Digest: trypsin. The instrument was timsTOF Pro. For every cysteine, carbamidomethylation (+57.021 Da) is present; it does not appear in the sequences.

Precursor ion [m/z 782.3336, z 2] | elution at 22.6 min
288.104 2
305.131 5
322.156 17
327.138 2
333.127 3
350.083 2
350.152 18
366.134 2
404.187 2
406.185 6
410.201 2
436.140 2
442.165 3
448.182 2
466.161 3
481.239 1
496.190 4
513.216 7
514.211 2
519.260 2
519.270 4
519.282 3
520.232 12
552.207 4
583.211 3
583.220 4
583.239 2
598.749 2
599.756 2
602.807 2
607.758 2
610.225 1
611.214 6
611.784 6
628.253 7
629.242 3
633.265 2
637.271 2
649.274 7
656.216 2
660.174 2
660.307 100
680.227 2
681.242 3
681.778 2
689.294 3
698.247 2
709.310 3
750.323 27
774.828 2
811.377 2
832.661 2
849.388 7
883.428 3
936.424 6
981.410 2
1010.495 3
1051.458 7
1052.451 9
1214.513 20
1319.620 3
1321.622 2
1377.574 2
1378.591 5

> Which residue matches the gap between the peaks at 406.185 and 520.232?
Measured gap 114.047 versus residue mass 114.043: a match to asparagine (N).

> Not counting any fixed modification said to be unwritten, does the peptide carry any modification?
No, there is none to report.

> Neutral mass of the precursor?
It comes to 1562.653 Da, via (m/z − 1.00728) × 2.

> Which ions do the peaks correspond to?
406.185: y3 +CAR
520.232: y4 +N
649.274: y5 +E
750.323: y6 +T
849.388: y7 +V
936.424: y8 +S
1051.458: y9 +D
1214.513: y10 +Y
607.758: y10(2+)
1377.574: y11 +Y
689.294: y11(2+)
350.152: b2 +WY
513.216: b3 +Y
598.749: y10-18(2+)
610.225: b4-18
322.156: a2
366.134: int. YDS
442.165: int. YYD

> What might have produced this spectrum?
WYYDSVTENCAR
How sure: high